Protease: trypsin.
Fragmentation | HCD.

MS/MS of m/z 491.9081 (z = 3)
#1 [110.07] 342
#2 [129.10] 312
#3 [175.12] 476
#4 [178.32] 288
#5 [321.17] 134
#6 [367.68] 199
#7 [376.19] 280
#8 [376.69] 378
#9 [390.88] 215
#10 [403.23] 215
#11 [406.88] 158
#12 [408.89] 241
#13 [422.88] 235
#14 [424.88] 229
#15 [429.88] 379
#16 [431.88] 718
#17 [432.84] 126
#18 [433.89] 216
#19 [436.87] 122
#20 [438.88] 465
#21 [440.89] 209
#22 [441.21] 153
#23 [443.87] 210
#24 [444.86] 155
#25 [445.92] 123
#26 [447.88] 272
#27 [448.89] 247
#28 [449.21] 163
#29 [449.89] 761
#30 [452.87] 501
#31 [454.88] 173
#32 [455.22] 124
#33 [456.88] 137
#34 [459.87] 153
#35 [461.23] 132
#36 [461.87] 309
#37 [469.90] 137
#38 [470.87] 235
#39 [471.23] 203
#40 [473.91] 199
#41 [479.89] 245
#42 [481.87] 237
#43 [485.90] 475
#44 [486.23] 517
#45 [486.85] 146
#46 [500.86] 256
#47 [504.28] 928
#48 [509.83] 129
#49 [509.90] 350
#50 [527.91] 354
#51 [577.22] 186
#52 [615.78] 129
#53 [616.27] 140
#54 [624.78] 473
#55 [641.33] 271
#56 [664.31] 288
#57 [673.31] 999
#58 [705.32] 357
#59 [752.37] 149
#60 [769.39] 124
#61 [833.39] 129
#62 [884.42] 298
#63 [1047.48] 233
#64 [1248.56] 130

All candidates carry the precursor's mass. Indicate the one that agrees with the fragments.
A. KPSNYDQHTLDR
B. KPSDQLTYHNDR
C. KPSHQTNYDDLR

A (KPSNYDQHTLDR).

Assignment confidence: 0.99
Explained peaks: 673.31 is y11^2+, 504.28 is y4, 486.23 is p-17^3+, 175.12 is y1, 485.90 is p-18^3+, 624.78 is y10^2+, 376.69 is y6-17^2+, 705.32 is b6, 110.07 is immonium H, 884.42 is y7, 664.31 is y11-18^2+, 376.19 is y6-18^2+, 641.33 is y5, 1047.48 is y8, 403.23 is y3, 577.22 is int(PSNYD), 752.37 is y6-17, 616.27 is y10-17^2+, 321.17 is y5^2+, 1248.56 is y10, 615.78 is y10-18^2+, 769.39 is y6